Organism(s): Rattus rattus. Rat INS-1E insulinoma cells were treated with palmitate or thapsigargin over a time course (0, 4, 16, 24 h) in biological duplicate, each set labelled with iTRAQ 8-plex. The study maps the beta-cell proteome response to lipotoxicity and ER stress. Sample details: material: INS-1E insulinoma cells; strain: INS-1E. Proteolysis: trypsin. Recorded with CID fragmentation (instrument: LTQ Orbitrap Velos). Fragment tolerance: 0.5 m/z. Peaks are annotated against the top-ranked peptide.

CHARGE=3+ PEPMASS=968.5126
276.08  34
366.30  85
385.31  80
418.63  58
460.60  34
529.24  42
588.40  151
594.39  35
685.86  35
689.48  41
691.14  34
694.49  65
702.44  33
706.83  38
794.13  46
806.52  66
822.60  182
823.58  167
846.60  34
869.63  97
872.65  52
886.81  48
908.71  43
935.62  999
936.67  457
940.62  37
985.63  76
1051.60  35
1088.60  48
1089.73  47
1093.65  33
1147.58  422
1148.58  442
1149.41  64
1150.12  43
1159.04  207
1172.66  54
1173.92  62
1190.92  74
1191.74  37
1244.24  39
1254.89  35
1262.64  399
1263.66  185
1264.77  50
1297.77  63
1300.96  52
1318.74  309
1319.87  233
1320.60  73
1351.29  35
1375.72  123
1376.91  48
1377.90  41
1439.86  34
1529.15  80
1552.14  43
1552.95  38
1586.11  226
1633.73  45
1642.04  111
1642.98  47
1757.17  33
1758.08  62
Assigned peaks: y5 at 588.40, b3 at 694.49, b4 at 822.60, b5 at 935.62, y10 at 1147.58, b18^2+ at 1159.04, b8-H2O at 1172.66, b8 at 1190.92, b8 iso1 at 1191.74, y11 at 1262.64, y11 iso1 at 1263.66, b9 at 1318.74, b9 iso1 at 1319.87, y12 at 1375.72, y12 iso1 at 1376.91, y14 at 1586.11, b12 at 1642.04, b12 iso1 at 1642.98, b13 at 1757.17
Plausible peptides: {"[+304.2054]-EM[+15.9949]IQLPGTQPILDPSDFLGLQDR": "near certain, 99%"}
PTMs: an iTRAQ 8-plex tag on the N-terminus and oxidation on M2; Chemical formula: C121[13C]7H207N32[15N]O41S; Theoretical neutral mass: 2902.5053 Da; Share of listed intensity explained: 55%; Cleavages seen: 9 of 22; Precursor neutral mass: 2902.516 Da; Order not shown by the fragments: E1-I3, P6-T8, P10-I11, P14-L18, G19-R23